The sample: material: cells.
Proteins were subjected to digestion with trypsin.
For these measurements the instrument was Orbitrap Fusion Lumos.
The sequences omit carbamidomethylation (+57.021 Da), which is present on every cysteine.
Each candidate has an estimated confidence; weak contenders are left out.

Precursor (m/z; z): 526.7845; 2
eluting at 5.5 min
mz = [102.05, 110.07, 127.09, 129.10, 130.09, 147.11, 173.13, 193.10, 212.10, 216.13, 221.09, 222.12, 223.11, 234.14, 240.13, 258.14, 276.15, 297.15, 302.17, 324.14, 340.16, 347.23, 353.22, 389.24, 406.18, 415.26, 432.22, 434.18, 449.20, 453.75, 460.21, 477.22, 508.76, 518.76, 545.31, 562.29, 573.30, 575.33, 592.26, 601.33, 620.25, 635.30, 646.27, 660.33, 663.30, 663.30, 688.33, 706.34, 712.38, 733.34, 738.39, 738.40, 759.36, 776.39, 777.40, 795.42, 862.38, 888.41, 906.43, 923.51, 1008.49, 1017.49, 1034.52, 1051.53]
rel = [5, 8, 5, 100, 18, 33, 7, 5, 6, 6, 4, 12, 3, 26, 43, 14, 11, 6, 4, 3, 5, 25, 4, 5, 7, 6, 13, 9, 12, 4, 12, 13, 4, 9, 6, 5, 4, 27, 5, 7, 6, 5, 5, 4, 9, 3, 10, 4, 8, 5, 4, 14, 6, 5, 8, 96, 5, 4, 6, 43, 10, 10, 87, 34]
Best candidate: EKGYIDLSK (high)
Calculated monoisotopic mass: 1051.5550 Da | Observed mass: 1051.554 Da | Order not fixed by the main ion series: E1-K2, I5-D6
Marked peaks: 147.11: y1; 234.14: y2; 347.23: y3; 575.33: y5; 738.40: y6; 795.42: y7; 258.14: b2; 706.34: b6; 129.10: y1-H2O; 130.09: y1-NH3; 216.13: y2-H2O; 453.75: y8-NH3^2+; 240.13: b2-H2O; 297.15: b3-H2O; 573.30: b5-H2O; 688.33: b6-H2O; 102.05: a1; 193.10: internal GY-CO; 221.09: internal GY; 449.20: internal GYID